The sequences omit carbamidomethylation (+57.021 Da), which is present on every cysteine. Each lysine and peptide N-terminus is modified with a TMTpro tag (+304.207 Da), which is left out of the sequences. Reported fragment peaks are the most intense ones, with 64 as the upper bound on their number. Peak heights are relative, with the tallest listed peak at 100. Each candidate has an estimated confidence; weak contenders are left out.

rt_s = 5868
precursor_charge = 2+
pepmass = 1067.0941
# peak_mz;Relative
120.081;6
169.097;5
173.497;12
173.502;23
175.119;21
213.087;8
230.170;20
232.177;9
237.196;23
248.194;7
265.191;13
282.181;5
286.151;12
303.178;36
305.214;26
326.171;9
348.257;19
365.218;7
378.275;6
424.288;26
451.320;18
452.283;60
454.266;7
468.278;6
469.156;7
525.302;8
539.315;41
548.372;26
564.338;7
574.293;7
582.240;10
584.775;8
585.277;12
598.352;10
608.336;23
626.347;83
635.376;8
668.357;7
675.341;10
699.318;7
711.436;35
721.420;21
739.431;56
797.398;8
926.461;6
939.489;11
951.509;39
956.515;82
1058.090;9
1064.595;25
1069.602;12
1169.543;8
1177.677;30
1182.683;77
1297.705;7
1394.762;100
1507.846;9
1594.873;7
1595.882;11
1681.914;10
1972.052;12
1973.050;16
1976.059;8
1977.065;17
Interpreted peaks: {"175.119": "y1+", "303.178": "y2+", "574.293": "y5+", "675.341": "y6+", "956.515": "y9+", "1069.602": "y10+", "1182.683": "y11+", "1297.705": "y12+", "1394.762": "y13+", "1507.846": "y14+", "1594.873": "y15+", "1681.914": "y16+", "452.283": "b1+", "539.315": "b2+", "626.347": "b3+", "739.431": "b4+", "951.509": "b6+", "1064.595": "b7+", "1177.677": "b8+", "286.151": "y2-NH3+", "939.489": "y9-NH3+", "608.336": "b3-H2O+", "721.420": "b4-H2O+", "424.288": "a1+", "598.352": "a3+", "711.436": "a4+", "1058.090": "precursor-H2O++", "169.097": "internal PA", "213.087": "internal PD", "282.181": "internal IPA", "326.171": "internal LPD", "454.266": "internal PALTA", "525.302": "internal PALTAA", "120.081": "immonium F", "305.214": "tag ion", "1595.882": "y15+ isotope"}
Ranked matches:
1. FSSLPDLIPALTAAEQR | high
Mods: only the fixed ones | Monoisotopic mass: 2132.1802 Da | Intensity explained: 74% | From protein: Protein phosphatase 4, regulatory subunit 4 (Ppp4r4, A0A8I6ADF5) | Location: 479-495 | Precursor neutral mass: 2132.174 Da

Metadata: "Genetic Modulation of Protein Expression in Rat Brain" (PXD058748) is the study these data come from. The biological source of the sample is Rattus norvegicus. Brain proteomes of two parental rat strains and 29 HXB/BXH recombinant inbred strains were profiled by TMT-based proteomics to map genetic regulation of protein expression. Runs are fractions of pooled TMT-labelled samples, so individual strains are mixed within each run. Sample details: material: whole brain. The protease used was trypsin. Fragmentation by HCD; spectra measured on Orbitrap Fusion.